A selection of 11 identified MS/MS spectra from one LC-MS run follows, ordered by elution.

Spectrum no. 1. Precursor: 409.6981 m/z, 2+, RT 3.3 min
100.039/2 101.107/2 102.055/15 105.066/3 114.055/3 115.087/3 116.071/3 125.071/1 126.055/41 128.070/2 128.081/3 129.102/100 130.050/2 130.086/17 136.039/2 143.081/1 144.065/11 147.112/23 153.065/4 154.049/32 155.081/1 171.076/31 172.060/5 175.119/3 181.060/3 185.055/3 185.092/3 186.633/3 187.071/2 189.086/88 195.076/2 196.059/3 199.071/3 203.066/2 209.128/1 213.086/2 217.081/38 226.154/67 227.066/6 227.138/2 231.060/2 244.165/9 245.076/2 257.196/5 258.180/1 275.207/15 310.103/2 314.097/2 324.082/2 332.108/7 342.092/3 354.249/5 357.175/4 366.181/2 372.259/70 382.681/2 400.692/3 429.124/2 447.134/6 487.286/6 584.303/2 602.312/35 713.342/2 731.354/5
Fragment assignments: y1 = 147.11; y2 = 275.21; y3 = 372.26; y4 = 487.29; y5 = 602.31; y6 = 731.35; y6++ = 366.18; b2 = 217.08; b3 = 332.11; b4 = 447.13; y1-H2O = 129.10; y1-NH3 = 130.09; y2-H2O = 257.20; y2-NH3 = 258.18; y3-H2O = 354.25; y5-H2O = 584.30; y6-H2O = 713.34; y6-H2O++ = 357.18; b2-H2O = 199.07; b3-H2O = 314.10; b4-H2O = 429.12; a2 = 189.09; precursor-H2O++ = 400.69; int(DP-CO) = 185.09; int(DD-CO) = 203.07; int(DP) = 213.09; int(PK) = 226.15; int(ED-H2O) = 227.07; int(DD) = 231.06; int(ED) = 245.08; K immonium = 101.11; E immonium = 102.06
Top candidate: SEDDPKK
Reliability: 0.99

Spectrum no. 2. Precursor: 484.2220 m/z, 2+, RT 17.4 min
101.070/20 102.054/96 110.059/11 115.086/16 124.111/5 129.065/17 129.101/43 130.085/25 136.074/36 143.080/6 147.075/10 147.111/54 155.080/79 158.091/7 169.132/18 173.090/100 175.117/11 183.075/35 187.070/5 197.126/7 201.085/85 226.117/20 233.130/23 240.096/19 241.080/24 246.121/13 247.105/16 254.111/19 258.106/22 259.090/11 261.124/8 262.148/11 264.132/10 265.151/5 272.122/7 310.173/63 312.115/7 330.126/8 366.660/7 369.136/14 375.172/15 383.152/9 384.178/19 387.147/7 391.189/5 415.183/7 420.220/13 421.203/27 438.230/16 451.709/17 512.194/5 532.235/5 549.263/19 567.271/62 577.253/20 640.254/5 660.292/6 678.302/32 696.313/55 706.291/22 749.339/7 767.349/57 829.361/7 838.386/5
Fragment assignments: y1 = 147.11; y2 = 310.17; y3 = 438.23; y4 = 567.27; y5 = 696.31; y6 = 767.35; y6++ = 384.18; y7 = 838.39; b2 = 201.09; b3 = 272.12; y1-H2O = 129.10; y1-NH3 = 130.09; y3-H2O = 420.22; y3-NH3 = 421.20; y4-H2O = 549.26; y5-H2O = 678.30; y6-H2O = 749.34; y6-H2O++ = 375.17; b2-H2O = 183.08; b3-H2O = 254.11; b4-H2O = 383.15; b5-H2O = 512.19; b6-H2O = 640.25; a1 = 102.05; a2 = 173.09; int(AA-CO) = 115.09; int(AA) = 143.08; int(EQ-H2O) = 240.10; int(EE-H2O) = 241.08; int(EQ) = 258.11; int(EE) = 259.09; int(AEE-H2O) = 312.12; int(AEE) = 330.13; int(EEQ-H2O) = 369.14; int(EEQ) = 387.15; Q immonium = 101.07; Y immonium = 136.07
Top candidate: EAAEEQYK
Reliability: 0.99

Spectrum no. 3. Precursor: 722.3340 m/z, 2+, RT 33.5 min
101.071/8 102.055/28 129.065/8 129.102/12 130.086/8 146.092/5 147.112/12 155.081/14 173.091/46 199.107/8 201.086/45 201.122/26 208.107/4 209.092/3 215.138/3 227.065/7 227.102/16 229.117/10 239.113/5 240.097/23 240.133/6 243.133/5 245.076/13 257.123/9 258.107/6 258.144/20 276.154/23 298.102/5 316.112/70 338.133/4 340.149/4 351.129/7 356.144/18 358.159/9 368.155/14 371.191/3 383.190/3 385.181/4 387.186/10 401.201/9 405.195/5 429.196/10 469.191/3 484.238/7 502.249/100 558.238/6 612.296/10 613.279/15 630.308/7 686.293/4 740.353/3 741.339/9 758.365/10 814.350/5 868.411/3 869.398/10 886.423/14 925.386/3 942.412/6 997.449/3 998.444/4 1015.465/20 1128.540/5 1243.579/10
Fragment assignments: y1 = 147.11; y2 = 276.15; y3 = 405.20; y4 = 502.25; y5 = 630.31; y6 = 758.37; y7 = 886.42; y8 = 1015.47; y9 = 1128.54; y10 = 1243.58; b2 = 201.09; b3 = 316.11; b4 = 429.20; b5 = 558.24; b6 = 686.29; b7 = 814.35; b8 = 942.41; y1-H2O = 129.10; y1-NH3 = 130.09; y2-H2O = 258.14; y3-H2O = 387.19; y4-H2O = 484.24; y5-H2O = 612.30; y5-NH3 = 613.28; y6-H2O = 740.35; y6-NH3 = 741.34; y7-H2O = 868.41; y7-NH3 = 869.40; y8-H2O = 997.45; y8-NH3 = 998.44; b3-H2O = 298.10; b8-NH3 = 925.39; a2 = 173.09; a4 = 401.20; int(PE-CO) = 199.11; int(DL-CO) = 201.12; int(PE-H2O) = 209.09; int(LE-CO) = 215.14; int(ED-H2O) = 227.07; int(PE) = 227.10; int(DL) = 229.12; int(EQ-H2O) = 240.10; int(LE) = 243.13; int(ED) = 245.08; int(QQ) = 257.12; int(EQ) = 258.11; int(PEE-H2O) = 338.13; int(EDL-H2O) = 340.15; int(PEE) = 356.14; int(EDL) = 358.16; int(LEQ) = 371.19; int(QQQ) = 385.18; Q immonium = 101.07; E immonium = 102.06
Top candidate: AEDLEQQQPEEK
Reliability: 0.99

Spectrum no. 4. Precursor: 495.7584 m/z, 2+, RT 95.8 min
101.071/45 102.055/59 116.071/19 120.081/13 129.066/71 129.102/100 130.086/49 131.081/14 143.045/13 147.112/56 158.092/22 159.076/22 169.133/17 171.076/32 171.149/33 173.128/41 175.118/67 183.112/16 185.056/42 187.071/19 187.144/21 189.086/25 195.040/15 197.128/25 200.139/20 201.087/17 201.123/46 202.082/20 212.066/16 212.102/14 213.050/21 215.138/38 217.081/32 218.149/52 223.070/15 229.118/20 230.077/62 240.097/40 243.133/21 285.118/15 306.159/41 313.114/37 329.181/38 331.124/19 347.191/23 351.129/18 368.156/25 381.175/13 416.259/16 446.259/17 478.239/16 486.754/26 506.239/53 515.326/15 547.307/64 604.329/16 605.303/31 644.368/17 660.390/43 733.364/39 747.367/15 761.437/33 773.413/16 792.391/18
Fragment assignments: y1 = 147.11; y2 = 218.15; y3 = 347.19; y4 = 446.26; y5 = 547.31; y6 = 660.39; y7 = 761.44; b2 = 230.08; b3 = 331.12; y1-H2O = 129.10; y1-NH3 = 130.09; y2-H2O = 200.14; y2-NH3 = 201.12; y3-H2O = 329.18; b2-H2O = 212.07; b2-NH3 = 213.05; b3-H2O = 313.11; a2 = 202.08; precursor-H2O++ = 486.75; E immonium = 102.06
Top candidate: DNTLTVEAK
Reliability: 0.99

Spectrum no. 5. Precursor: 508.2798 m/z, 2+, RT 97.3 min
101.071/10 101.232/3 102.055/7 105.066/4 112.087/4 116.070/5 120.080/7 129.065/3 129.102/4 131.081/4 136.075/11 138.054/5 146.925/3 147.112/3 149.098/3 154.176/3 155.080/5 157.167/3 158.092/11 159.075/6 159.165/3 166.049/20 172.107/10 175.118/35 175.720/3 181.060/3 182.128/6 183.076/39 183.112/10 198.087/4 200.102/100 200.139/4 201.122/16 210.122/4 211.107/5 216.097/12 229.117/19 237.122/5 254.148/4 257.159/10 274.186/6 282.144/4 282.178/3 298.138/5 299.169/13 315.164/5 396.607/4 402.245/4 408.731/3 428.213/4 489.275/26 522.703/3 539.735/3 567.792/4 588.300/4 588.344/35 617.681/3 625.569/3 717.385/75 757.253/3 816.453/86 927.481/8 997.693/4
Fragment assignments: y1 = 175.12; y2 = 274.19; y3 = 402.25; y4 = 489.28; y5 = 588.34; y6 = 717.39; y7 = 816.45; y7++ = 408.73; b2 = 200.10; b3 = 299.17; b4 = 428.21; y1-NH3 = 158.09; y2-NH3 = 257.16; y8-NH3 = 927.48; b2-NH3 = 183.08; b3-NH3 = 282.14; a2 = 172.11; int(SQ-H2O) = 198.09; int(VE-CO) = 201.12; int(VE-H2O) = 211.11; int(SQ) = 216.10; int(VE) = 229.12; int(VSQ) = 315.16; Q immonium = 101.07; E immonium = 102.06; R-NH3 immonium = 112.09
Top candidate: AQVEVSQVR
Reliability: 0.99

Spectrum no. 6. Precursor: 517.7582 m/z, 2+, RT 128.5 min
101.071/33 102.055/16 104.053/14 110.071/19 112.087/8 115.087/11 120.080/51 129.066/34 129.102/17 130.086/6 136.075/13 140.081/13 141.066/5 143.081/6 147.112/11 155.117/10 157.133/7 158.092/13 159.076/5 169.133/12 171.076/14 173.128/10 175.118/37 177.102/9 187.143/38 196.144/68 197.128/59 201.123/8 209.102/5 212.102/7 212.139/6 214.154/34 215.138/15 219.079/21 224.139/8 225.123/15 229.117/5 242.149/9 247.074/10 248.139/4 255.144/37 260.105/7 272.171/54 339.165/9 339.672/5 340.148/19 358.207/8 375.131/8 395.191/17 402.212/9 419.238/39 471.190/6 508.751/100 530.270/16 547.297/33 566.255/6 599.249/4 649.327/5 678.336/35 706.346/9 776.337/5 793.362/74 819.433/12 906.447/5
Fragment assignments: y1 = 175.12; y2 = 272.17; y3 = 419.24; y4 = 547.30; y5 = 678.34; y5++ = 339.67; y6 = 793.36; y7 = 906.45; b2 = 242.15; y1-NH3 = 158.09; y2-NH3 = 255.14; y3-NH3 = 402.21; y4-NH3 = 530.27; y6-NH3 = 776.34; b2-H2O = 224.14; b2-NH3 = 225.12; b3-H2O = 339.17; b3-NH3 = 340.15; b4-NH3 = 471.19; b5-NH3 = 599.25; a1 = 101.07; a2 = 214.15; precursor-H2O++ = 508.75; int(ID-CO) = 201.12; int(DM-CO) = 219.08; int(ID) = 229.12; int(DM) = 247.07; int(MQ) = 260.11; int(DMQ) = 375.13; M immonium = 104.05; R-NH3 immonium = 112.09; F immonium = 120.08
Top candidate: QIDMQFPR
Reliability: 0.99

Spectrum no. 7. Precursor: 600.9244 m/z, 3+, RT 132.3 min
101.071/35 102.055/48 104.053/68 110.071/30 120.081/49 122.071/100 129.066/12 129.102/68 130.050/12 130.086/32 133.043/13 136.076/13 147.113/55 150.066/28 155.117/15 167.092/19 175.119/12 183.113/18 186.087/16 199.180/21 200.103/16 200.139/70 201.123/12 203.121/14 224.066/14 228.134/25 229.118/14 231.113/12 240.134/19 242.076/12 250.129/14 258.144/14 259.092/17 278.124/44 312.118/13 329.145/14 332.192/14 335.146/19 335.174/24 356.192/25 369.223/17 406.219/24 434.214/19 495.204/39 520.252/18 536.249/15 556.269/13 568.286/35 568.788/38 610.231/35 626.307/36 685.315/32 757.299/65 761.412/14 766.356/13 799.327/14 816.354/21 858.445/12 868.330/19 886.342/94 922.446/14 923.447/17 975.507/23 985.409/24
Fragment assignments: y1 = 147.11; y3 = 335.17; y4 = 495.20; y5 = 610.23; y6 = 757.30; y7 = 886.34; y8 = 985.41; b2 = 228.13; b3 = 356.19; b5 = 556.27; b6 = 685.32; b7 = 816.35; y1-H2O = 129.10; y1-NH3 = 130.09; y7-H2O = 868.33; b7-NH3 = 799.33; a2 = 200.14; int(QA) = 200.10; int(VE-CO) = 201.12; int(VE) = 229.12; int(EE) = 259.09; int(QAE) = 329.15; Q immonium = 101.07; E immonium = 102.06; M immonium = 104.05; F immonium = 120.08; C(cam) immonium = 133.04
Top candidate: NIQAEEMVEFDC(cam)GMK
Reliability: 0.99

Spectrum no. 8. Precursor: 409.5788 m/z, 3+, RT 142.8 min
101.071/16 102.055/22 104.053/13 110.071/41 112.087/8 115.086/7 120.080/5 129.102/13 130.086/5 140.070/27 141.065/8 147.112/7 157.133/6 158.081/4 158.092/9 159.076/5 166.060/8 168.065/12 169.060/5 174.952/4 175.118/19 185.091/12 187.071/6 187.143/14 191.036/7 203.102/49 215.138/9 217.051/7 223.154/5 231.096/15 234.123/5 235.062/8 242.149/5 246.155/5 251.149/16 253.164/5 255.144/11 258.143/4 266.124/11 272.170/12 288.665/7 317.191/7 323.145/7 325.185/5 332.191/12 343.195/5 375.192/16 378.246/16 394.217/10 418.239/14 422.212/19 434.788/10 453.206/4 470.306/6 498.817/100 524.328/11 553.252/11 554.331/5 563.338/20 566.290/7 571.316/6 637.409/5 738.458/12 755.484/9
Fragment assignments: y1 = 175.12; y2 = 272.17; y6 = 755.48; y6++ = 378.25; y7++ = 434.79; y8++ = 470.31; y9++ = 498.82; y10++ = 563.34; b2 = 231.10; y1-NH3 = 158.09; y2-NH3 = 255.14; y4-NH3 = 524.33; y5-NH3 = 637.41; y6-NH3 = 738.46; y10-H2O++ = 554.33; a2 = 203.10; int(GAI) = 242.15; int(GAIT) = 343.20; E immonium = 102.06; R-NH3 immonium = 112.09
Top candidate: TEGAITIIRPR
Reliability: 0.99

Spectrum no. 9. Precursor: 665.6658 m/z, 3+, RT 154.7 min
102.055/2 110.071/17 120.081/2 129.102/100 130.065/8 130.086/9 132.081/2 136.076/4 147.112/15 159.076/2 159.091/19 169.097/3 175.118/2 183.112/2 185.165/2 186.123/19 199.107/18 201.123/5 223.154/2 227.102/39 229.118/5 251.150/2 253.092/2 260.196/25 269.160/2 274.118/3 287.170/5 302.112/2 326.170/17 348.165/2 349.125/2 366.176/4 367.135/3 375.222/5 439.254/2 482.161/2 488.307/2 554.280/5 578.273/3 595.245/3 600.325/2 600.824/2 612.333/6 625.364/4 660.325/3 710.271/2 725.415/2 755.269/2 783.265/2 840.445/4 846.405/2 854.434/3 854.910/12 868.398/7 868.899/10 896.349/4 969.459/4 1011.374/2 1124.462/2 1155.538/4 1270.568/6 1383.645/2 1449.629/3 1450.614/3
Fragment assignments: y1 = 147.11; y2 = 260.20; y3 = 375.22; y4 = 488.31; y5 = 625.36; y7 = 854.43; y8 = 969.46; y9 = 1155.54; y9++ = 578.27; y10 = 1270.57; y11 = 1383.65; y14++ = 854.91; b2 = 159.08; b3 = 287.17; b6 = 612.33; b7 = 725.42; b8 = 840.45; b15++ = 868.40; y1-H2O = 129.10; y1-NH3 = 130.09; b3-H2O = 269.16; int(PEV) = 326.17; int(DHI) = 366.18; int(NDH) = 367.14; int(PEVI) = 439.25; int(DNDH) = 482.16; int(PEVID) = 554.28; E immonium = 102.06; H immonium = 110.07; W immonium = 159.09; b15++ 13C = 868.90
Top candidate: TGKPEVIDWDNDHIDLK
Reliability: 0.99

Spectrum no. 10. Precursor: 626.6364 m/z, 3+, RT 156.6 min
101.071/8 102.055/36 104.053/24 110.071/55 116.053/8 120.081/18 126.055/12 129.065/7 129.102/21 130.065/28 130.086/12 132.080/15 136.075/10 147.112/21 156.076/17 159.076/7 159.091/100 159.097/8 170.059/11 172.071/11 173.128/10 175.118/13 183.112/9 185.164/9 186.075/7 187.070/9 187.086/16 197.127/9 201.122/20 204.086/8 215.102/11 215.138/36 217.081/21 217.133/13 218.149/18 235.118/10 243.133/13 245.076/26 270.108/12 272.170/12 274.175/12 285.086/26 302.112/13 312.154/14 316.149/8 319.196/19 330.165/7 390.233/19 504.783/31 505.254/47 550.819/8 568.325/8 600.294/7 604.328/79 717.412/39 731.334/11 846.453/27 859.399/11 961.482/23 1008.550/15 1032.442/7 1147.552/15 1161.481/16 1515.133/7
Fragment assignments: y1 = 147.11; y2 = 218.15; y3 = 319.20; y4 = 390.23; y5 = 505.25; y6 = 604.33; y7 = 717.41; y8 = 846.45; y9 = 961.48; y10 = 1147.55; b2 = 201.12; b3 = 330.17; b6 = 600.29; b7 = 731.33; b9 = 1032.44; b10 = 1161.48; y1-H2O = 129.10; y1-NH3 = 130.09; b2-H2O = 183.11; b3-H2O = 312.15; a2 = 173.13; int(DA-CO) = 159.08; int(NG) = 172.07; int(DA) = 187.07; int(VD) = 215.10; int(EL-CO) = 215.14; int(SE) = 217.08; int(EL) = 243.13; int(DE) = 245.08; int(WD) = 302.11; int(SEV) = 316.15; E immonium = 102.06; M immonium = 104.05; W immonium = 159.09
Top candidate: LSEVNGMWDELVDATAK
Reliability: 0.99

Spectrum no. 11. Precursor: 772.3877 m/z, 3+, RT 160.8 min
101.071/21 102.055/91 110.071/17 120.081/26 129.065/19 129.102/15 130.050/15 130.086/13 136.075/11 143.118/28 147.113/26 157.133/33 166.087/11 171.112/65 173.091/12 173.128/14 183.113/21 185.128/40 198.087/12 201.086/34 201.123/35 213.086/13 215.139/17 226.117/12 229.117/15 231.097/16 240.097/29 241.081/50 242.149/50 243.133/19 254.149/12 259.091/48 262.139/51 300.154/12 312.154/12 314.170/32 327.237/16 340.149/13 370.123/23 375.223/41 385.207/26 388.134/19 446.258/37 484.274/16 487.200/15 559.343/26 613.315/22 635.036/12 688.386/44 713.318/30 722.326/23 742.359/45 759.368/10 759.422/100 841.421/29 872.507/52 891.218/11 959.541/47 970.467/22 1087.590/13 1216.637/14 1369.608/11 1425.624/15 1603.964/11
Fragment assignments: y1 = 147.11; y2 = 262.14; y3 = 375.22; y4 = 446.26; y5 = 559.34; y6 = 688.39; y7 = 759.42; y8 = 872.51; y9 = 959.54; y10 = 1087.59; y11 = 1216.64; b2 = 171.11; b3 = 242.15; b5 = 484.27; b6 = 613.32; b7 = 742.36; b8 = 841.42; b9 = 970.47; y1-H2O = 129.10; y1-NH3 = 130.09; b13-H2O = 1425.62; a2 = 143.12; int(AL-CO) = 157.13; int(AE-CO) = 173.09; int(SL-CO) = 173.13; int(SL-H2O) = 183.11; int(AL) = 185.13; int(AE) = 201.09; int(SL) = 201.12; int(LE-CO) = 215.14; int(EV) = 229.12; int(EE-CO) = 231.10; int(EE-H2O) = 241.08; int(LE) = 243.13; int(EE) = 259.09; int(ALD) = 300.15; int(ALE) = 314.17; int(EEE-H2O) = 370.12; int(AALE) = 385.21; int(EEE) = 388.13; int(EEEV) = 487.20; Q immonium = 101.07; E immonium = 102.06
Top candidate: VAALEEEVEEEQSLAELALDK
Reliability: 0.99

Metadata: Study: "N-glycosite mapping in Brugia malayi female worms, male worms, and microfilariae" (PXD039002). The specimen is from Brugia malayi. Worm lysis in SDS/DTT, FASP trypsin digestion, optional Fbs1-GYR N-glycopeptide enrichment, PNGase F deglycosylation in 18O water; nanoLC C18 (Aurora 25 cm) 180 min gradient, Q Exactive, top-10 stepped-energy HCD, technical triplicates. Recorded for this sample: material: whole worms; time: adult male; treatment: PNGase F deglycosylation in 18O water; extract: total tryptic peptides (no enrichment). For digestion, trypsin was used. Mass spectrometer: Q Exactive.